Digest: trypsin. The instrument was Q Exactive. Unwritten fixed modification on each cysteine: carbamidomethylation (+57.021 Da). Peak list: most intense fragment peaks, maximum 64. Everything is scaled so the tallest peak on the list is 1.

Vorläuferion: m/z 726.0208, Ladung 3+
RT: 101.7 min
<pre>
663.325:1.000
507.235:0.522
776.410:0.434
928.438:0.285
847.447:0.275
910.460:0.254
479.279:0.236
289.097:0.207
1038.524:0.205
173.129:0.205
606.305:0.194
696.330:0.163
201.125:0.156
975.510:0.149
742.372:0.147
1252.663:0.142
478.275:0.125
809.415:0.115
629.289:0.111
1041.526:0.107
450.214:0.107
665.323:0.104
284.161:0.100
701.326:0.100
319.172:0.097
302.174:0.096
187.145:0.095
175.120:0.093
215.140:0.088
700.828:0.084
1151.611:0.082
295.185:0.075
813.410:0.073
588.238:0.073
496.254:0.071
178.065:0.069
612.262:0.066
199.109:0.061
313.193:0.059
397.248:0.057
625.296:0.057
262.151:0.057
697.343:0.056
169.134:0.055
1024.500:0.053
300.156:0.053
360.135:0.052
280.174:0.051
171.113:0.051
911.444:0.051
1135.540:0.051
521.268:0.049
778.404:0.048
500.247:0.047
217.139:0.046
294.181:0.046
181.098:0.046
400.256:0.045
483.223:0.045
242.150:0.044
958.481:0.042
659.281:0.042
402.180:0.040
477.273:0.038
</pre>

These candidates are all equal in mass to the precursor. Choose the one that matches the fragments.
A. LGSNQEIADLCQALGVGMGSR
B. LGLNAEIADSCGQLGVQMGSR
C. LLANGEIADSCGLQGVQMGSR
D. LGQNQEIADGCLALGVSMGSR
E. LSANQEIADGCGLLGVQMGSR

Option A: LGSNQEIADLCQALGVGMGSR. b and y ions matched: 18 for A, 7 for B, 5 for C, 6 for D and 6 for E.

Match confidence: confident, 99%
Fragment assignments: 171.113 = b2; 175.120 = y1; 242.150 = ALG internal; 262.151 = y2; 289.097 = CQ internal; 300.156 = IAD internal; 319.172 = y3; 360.135 = CQA internal; 402.180 = LCQ internal; 450.214 = y4; 483.223 = b5-NH3; 500.247 = b5; 507.235 = y5; 606.305 = y6; 612.262 = b6-NH3; 629.289 = b6; 663.325 = y7; 742.372 = b7; 776.410 = y8; 813.410 = b8; 847.447 = y9; 928.438 = b9; 958.481 = y10-NH3; 975.510 = y10; 1024.500 = b10-NH3; 1041.526 = b10; 1135.540 = y11
Probably co-isolated: TVTLQTLAESFSR [z=2] - 201.125 = b2; 496.254 = y4; 625.296 = y5; 696.330 = y6; 809.415 = y7; 910.460 = y8; 1038.524 = y9; 1151.611 = y10; 1252.663 = y11